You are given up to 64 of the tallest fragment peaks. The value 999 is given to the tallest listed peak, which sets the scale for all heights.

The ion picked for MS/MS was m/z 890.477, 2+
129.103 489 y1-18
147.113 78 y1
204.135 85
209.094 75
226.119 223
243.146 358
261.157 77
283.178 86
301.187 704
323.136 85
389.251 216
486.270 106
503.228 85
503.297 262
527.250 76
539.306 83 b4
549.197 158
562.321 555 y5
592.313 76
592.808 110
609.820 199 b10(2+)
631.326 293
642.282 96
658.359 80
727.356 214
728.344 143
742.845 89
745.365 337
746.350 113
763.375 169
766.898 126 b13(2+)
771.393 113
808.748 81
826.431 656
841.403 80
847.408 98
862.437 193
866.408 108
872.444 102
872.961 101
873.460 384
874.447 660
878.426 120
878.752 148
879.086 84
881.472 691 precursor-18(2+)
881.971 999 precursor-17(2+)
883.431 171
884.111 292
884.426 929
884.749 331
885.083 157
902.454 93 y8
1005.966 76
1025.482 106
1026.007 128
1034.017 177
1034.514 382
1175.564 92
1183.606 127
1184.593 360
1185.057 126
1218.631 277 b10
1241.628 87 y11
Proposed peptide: RRPENPKPQDGKETK - 90%
Modified residues: none; Chemical formula: C74H126N26O25; Calculated mass: 1778.9387 Da; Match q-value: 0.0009; Protein match: Y-box-binding protein 1 (Ybx1, P62960); Location: 288-302; Species: Mus musculus; Order taken from the database: R1-E4, N5-K7, P8-D10, G11-E13

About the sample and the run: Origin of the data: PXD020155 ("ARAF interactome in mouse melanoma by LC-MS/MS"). The sample is from Mus musculus. Experimental condition: strain: NRAS-mutated mouse melanoma cells; material: cultured melanoma cells; medium: HAM F-12 with 10% fetal bovine serum; extract: anti-ARAF immunoprecipitation, on-bead tryptic digest. Digested with trypsin. Fragment spectra were generated by HCD and measured on Q Exactive HF-X.